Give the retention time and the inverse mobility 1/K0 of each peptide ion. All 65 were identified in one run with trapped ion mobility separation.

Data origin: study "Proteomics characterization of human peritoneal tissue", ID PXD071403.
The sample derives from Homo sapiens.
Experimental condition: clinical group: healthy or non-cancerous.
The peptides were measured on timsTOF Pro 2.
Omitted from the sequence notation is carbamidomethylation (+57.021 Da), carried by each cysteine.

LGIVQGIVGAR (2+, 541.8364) RT 53.2 min; 1/K0 = 0.875
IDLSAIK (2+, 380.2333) RT 40.4 min; 1/K0 = 0.732
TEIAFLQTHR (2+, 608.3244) RT 39.9 min; 1/K0 = 0.934
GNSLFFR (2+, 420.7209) RT 46.8 min; 1/K0 = 0.765
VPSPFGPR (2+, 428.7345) RT 32.0 min; 1/K0 = 0.761
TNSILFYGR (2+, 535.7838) RT 49.8 min; 1/K0 = 0.861
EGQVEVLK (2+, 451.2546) RT 20.4 min; 1/K0 = 0.803
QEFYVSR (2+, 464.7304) RT 25.9 min; 1/K0 = 0.825
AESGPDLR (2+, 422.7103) RT 12.6 min; 1/K0 = 0.770
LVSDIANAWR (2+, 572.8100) RT 55.2 min; 1/K0 = 0.857
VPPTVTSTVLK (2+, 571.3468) RT 34.0 min; 1/K0 = 0.898
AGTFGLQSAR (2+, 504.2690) RT 28.3 min; 1/K0 = 0.854
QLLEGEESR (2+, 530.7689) RT 20.5 min; 1/K0 = 0.892
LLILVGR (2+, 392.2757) RT 52.3 min; 1/K0 = 0.791
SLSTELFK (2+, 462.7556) RT 49.3 min; 1/K0 = 0.819
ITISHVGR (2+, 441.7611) RT 15.6 min; 1/K0 = 0.819
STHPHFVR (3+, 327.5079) RT 6.2 min; 1/K0 = 0.696
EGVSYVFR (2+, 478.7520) RT 40.4 min; 1/K0 = 0.787
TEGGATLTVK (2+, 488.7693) RT 17.1 min; 1/K0 = 0.816
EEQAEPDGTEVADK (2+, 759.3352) RT 15.0 min; 1/K0 = 0.980
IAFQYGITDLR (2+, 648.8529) RT 64.3 min; 1/K0 = 0.951
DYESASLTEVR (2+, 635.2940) RT 37.3 min; 1/K0 = 0.921
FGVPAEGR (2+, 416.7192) RT 24.0 min; 1/K0 = 0.763
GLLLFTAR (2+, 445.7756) RT 64.3 min; 1/K0 = 0.824
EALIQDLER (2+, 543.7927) RT 50.8 min; 1/K0 = 0.859
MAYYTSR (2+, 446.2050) RT 18.8 min; 1/K0 = 0.823
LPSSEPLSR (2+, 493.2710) RT 22.2 min; 1/K0 = 0.857
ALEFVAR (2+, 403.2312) RT 34.5 min; 1/K0 = 0.763
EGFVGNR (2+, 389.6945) RT 14.6 min; 1/K0 = 0.720
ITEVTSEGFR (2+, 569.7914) RT 31.3 min; 1/K0 = 0.880
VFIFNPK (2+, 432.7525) RT 48.7 min; 1/K0 = 0.802
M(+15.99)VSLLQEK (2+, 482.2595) RT 29.2 min; 1/K0 = 0.831
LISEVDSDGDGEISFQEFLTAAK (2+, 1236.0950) RT 81.3 min; 1/K0 = 1.276
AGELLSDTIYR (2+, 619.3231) RT 51.7 min; 1/K0 = 0.921
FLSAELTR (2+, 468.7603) RT 38.1 min; 1/K0 = 0.834
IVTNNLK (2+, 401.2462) RT 13.2 min; 1/K0 = 0.772
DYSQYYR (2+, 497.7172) RT 31.0 min; 1/K0 = 0.842
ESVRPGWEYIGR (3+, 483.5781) RT 40.9 min; 1/K0 = 0.784
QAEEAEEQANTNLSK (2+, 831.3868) RT 17.4 min; 1/K0 = 1.061
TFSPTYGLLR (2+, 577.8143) RT 56.5 min; 1/K0 = 0.885
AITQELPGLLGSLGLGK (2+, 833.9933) RT 84.6 min; 1/K0 = 1.092
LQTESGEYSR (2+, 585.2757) RT 13.7 min; 1/K0 = 0.892
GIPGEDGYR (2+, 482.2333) RT 24.5 min; 1/K0 = 0.815
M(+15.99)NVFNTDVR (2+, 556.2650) RT 31.9 min; 1/K0 = 0.899
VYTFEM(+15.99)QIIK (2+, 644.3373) RT 52.2 min; 1/K0 = 0.964
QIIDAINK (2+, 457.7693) RT 28.8 min; 1/K0 = 0.821
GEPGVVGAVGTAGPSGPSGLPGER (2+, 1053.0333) RT 47.6 min; 1/K0 = 1.206
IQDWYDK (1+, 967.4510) RT 31.6 min; 1/K0 = 1.138
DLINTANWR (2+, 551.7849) RT 54.7 min; 1/K0 = 0.854
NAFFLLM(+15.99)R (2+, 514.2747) RT 67.3 min; 1/K0 = 0.845
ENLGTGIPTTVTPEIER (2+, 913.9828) RT 55.4 min; 1/K0 = 1.095
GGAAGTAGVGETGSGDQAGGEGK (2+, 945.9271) RT 13.5 min; 1/K0 = 1.061
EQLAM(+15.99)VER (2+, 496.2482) RT 16.8 min; 1/K0 = 0.843
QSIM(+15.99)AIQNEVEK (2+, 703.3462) RT 40.9 min; 1/K0 = 0.973
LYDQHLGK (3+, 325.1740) RT 14.1 min; 1/K0 = 0.687
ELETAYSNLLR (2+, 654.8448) RT 58.2 min; 1/K0 = 0.951
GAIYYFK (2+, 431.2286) RT 41.4 min; 1/K0 = 0.770
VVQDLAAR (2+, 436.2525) RT 16.2 min; 1/K0 = 0.787
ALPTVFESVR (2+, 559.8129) RT 56.4 min; 1/K0 = 0.887
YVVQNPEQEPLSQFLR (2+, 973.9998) RT 70.6 min; 1/K0 = 1.128
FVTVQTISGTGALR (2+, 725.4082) RT 52.5 min; 1/K0 = 0.986
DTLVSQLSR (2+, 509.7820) RT 42.3 min; 1/K0 = 0.846
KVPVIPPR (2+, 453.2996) RT 16.3 min; 1/K0 = 0.796
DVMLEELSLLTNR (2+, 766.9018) RT 84.5 min; 1/K0 = 1.026
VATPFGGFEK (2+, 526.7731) RT 48.2 min; 1/K0 = 0.820